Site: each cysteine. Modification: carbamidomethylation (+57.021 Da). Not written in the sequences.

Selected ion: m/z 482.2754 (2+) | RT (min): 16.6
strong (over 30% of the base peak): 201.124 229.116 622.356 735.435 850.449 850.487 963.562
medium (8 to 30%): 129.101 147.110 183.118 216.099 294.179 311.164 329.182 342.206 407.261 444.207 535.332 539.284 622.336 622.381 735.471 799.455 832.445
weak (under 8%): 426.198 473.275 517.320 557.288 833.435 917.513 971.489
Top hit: LDLSQIFK (high)
Mods: none
Mass error: -7.7 ppm
Explained intensity: 67%
Cleavages seen: 6 of 7
Labelled peaks: [(129.101, "y1-H2O+"), (147.110, "y1+"), (201.124, "a2+"), (229.116, "b2+"), (294.179, "y2+"), (329.182, "internal-LSQ"), (342.206, "b3+"), (407.261, "y3+"), (444.207, "internal-DLSQ"), (473.275, "p-H2O++"), (539.284, "b5-H2O+"), (557.288, "b5+"), (622.356, "y5+"), (735.435, "y6+"), (832.445, "y7-H2O+"), (833.435, "y7-NH3+"), (850.449, "y7+")]

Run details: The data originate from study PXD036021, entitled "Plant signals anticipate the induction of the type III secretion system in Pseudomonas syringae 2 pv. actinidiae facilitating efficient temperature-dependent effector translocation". The material is from Pseudomonas syringae. Digest: trypsin. Mass spectrometer: TripleTOF 5600.